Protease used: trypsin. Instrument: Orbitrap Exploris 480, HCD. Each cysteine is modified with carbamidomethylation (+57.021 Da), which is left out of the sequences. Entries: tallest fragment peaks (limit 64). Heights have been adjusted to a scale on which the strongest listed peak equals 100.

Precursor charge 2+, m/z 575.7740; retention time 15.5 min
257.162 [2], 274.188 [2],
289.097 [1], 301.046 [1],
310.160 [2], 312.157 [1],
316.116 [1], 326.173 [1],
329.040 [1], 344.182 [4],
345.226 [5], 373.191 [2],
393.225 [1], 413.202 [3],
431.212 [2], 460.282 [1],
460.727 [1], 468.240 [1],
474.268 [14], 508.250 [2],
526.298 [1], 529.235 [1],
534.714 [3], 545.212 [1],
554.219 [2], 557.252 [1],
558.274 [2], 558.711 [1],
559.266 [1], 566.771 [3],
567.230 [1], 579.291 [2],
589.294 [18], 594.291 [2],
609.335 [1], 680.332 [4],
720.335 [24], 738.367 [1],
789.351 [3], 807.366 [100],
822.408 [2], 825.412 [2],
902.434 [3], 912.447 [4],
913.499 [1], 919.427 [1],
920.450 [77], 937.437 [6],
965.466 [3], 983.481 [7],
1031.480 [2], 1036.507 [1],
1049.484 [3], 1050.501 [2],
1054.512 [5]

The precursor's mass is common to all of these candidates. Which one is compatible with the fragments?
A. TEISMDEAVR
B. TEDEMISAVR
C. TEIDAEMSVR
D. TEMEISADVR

A fits best. Number of matched b and y ions: 11 for A, 5 for B, 6 for C and 4 for D.

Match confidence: 99%
Ions assigned: y2 at 274.19, y3 at 345.23, y4 at 474.27, y5 at 589.29, y6 at 720.34, y7 at 807.37, y8 at 920.45, y8 2+ at 460.73, y9 at 1049.48, b3 at 344.18, b4 at 431.21, y2-NH3 at 257.16, y7-H2O at 789.35, y8-H2O at 902.43, y9-H2O at 1031.48, b3-H2O at 326.17, b4-H2O at 413.20, parent-H2O 2+ at 566.77, DEA internal at 316.12